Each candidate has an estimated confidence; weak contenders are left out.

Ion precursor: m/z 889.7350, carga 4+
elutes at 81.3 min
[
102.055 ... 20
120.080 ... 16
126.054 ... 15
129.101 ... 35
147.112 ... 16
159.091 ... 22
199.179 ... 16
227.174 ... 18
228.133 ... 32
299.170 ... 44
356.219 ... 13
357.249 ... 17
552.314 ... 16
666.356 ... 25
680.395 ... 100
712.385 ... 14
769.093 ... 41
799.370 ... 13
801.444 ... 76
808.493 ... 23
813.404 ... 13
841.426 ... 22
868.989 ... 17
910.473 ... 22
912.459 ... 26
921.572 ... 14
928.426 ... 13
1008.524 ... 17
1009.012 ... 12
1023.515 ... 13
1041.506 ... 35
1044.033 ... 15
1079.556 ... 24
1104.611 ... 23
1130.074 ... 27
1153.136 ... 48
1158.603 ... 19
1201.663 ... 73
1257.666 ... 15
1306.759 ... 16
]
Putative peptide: ILEVEGAEAEIPPPFINPFWGGSALLKPPEPIK
Confidence: almost certain, 99%
Molecular formula: C170H259N37O46; Precursor mass error: +1.2 ppm; Share of listed intensity explained: 75%; Bond coverage: 16 of 32; Order not shown by the fragments: V4-A7, P14-N17, P18-W20, G21-L25, P28-E30, P31-I32
Identified fragments:
102.055 → Imm-E
120.080 → Imm-F
129.101 → y1-H2O+
147.112 → y1+
159.091 → Imm-W
199.179 → a2+
227.174 → b2+
228.133 → IN internal
356.219 → b3+
357.249 → y3+
552.314 → PPPFI internal
666.356 → PPPFIN internal
680.395 → y6+
712.385 → b7+
769.093 → y21+++
801.444 → y22+++
808.493 → y7+
841.426 → b8+
868.989 → y16++
912.459 → b9+
921.572 → y8+
1041.506 → b10+
1104.611 → y20++
1153.136 → y21++
1201.663 → y22++
1306.759 → y13+

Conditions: The origin of the sample is Homo sapiens. Sample conditions: material: ejaculated spermatozoa. The sample was digested using trypsin. The experiment used HCD for fragmentation.